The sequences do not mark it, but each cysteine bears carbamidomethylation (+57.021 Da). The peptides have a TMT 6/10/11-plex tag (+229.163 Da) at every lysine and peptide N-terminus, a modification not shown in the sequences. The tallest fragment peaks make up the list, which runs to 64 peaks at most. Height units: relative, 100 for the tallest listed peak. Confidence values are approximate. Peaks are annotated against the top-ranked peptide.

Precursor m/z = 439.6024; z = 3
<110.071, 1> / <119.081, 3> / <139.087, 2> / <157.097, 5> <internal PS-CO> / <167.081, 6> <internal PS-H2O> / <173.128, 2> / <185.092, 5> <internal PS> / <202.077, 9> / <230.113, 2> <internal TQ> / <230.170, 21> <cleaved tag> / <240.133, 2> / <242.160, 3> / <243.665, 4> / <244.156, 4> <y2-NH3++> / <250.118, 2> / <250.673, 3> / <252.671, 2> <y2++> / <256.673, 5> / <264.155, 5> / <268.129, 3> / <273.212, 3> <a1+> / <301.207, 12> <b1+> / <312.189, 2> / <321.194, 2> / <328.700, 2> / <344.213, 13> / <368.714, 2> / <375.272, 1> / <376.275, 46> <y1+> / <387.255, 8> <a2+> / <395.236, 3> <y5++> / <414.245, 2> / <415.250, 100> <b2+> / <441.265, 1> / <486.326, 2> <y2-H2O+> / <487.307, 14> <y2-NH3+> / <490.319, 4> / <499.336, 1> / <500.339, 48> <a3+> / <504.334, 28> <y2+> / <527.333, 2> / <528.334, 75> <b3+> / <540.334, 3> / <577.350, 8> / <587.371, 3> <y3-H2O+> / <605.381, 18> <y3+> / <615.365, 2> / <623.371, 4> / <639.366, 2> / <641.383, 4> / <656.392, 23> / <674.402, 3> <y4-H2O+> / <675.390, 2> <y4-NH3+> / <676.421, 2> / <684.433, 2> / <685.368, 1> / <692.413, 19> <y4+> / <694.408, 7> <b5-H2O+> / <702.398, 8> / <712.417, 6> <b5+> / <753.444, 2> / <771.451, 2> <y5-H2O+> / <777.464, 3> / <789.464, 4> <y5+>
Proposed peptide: ANIPSTQK
Chance of being right: 99%
Could also be: -
PTMs: only the fixed ones | Theoretical neutral mass: 1315.7865 Da | Share of listed intensity explained: 76% | Backbone bonds with an ion: 7 of 7 | Observed mass: 1315.785 Da | Order not fixed by the main ion series: none

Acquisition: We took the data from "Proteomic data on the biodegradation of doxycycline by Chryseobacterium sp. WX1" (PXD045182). The material is from Chryseobacterium sp. P567. Conditions of this sample: strain: WX1; material: cells; time: 24 h; medium: doxycycline degradation medium. Enzymatic digestion was performed using trypsin. Spectra were acquired by HCD fragmentation; the instrument was Orbitrap Exploris 480.